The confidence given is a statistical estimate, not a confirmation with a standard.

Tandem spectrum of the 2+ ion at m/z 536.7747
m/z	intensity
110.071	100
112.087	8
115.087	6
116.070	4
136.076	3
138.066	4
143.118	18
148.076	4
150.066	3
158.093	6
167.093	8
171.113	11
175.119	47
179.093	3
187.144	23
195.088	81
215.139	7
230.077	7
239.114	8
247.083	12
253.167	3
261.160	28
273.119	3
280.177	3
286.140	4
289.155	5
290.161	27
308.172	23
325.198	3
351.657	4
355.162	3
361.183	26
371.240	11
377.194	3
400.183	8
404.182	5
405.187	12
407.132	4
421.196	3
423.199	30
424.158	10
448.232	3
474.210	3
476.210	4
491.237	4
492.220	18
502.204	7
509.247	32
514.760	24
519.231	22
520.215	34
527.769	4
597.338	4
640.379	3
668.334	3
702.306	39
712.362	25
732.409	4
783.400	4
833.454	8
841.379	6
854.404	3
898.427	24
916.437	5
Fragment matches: 112.087 immonium R-NH3, 158.093 y1-NH3, 175.119 y1, 187.144 a2, 215.139 b2, 273.119 y2-NH3, 351.657 y6(2+), 361.183 y3, 371.240 b3, 421.196 y7-NH3(2+), 476.210 y4, 527.769 p-H2O(2+), 597.338 b5, 702.306 y6, 712.362 b6, 783.400 b7, 841.379 y7-NH3, 898.427 b8
Candidate peptides:
- TLRPEDADR - 0.99
Modifications: none
Molecular formula: C43H73N15O17
Calculated monoisotopic mass: 1071.5309 Da
Precursor error: +3.7 ppm
Cleavages seen: 6 of 8
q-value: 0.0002
Measured neutral mass: 1071.535 Da
Order taken from the database: T1-L2, P4-E5

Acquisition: Proteolytic enzyme: trypsin. Fragmentation was carried out by HCD.